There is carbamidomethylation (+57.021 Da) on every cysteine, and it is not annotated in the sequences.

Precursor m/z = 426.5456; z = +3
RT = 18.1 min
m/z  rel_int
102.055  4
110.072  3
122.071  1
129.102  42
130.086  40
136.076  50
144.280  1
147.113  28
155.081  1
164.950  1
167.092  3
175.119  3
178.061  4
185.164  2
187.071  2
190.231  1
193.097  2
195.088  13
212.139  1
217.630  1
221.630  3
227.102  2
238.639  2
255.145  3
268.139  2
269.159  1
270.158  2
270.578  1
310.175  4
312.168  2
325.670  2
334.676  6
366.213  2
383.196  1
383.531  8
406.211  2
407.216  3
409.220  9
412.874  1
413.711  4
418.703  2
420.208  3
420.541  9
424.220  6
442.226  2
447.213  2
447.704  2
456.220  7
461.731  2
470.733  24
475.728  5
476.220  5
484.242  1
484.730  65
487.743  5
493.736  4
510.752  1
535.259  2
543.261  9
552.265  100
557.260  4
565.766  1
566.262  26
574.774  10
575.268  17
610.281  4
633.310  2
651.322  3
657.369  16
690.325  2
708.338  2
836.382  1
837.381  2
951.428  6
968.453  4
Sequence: ERRPEGEGGYK (99%)
Precursor error: -0.8 ppm | Share of listed intensity explained: 57% | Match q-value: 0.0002 | Source protein: Cadherin-related family member 5 (Cdhr5, Q8VHF2) | Organism: Mus musculus | Observed mass: 1276.615 Da
Peaks accounted for: 484.730: b9++, 136.076: Y immonium, 129.102: y1-H2O, 130.086: y1-NH3, 147.113: y1, 566.262: b10++, 420.541: prec-H2O+++, 383.531: y10+++, 456.220: b8++, 334.676: b5++, 424.220: y4, 951.428: b9-NH3, 487.743: y9-H2O++, 475.728: b9-H2O++, 476.220: b9-NH3++, 102.055: a1, 610.281: y6, 968.453: b9, 557.260: b10-H2O++, 310.175: y2, 221.630: b3++, 651.322: b5-NH3, 418.703: b7-H2O++, 447.213: b8-H2O++, 270.158: b4++, 837.381: b7-NH3, 187.071: internal-EG, 325.670: b5-H2O++, 447.704: b8-NH3++, 268.139: b2-H2O, 227.102: internal-PE, 406.211: y4-H2O, 708.338: b6-NH3, 836.382: y8

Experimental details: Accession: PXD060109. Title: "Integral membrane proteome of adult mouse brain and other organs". Source species: Mus musculus. Conditions of this sample: genotype: wild type; material: intestine; extract: integral membrane fraction (carbonate-extracted); time: adult. The peptides come from proteins digested with trypsin.